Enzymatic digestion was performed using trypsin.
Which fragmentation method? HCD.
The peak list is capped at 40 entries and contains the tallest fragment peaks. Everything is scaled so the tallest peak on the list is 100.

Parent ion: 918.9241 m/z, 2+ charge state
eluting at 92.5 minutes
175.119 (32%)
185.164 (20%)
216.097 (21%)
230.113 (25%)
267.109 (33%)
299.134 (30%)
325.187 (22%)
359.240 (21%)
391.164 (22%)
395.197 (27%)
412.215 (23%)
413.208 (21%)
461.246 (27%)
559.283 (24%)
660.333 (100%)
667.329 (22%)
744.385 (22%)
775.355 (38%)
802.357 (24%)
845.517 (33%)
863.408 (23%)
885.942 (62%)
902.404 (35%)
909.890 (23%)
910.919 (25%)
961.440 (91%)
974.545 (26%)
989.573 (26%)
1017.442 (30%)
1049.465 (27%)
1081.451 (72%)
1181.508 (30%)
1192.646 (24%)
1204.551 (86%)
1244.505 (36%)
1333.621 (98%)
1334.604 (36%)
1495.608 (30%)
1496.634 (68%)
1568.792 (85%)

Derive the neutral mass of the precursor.
Evaluating 2 × (m/z − 1.00728) gives 1835.834 Da.

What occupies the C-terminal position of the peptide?
Arginine (R)

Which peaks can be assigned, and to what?
175.119,y1 +R
559.283,y5
660.333,y6 +T
775.355,y7 +D
961.440,y8 +W
1204.551,y11 +SGV
1333.621,y12 +E
391.164,b4

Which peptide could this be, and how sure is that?
* VSGM[+15.9949]IESGVWDTPESAR: 99%

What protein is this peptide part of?
Uncharacterized protein (B9G79_17695, Q68V07, Bdellovibrio bacteriovorus), residues 51 to 67.

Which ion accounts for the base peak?
mz=660.333; ion=y6; description=the last 6 residues (TPESAR), charge 1+

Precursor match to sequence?
m/z (calc) = 918.9253; error = -1.3 ppm.

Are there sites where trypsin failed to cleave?
It has none.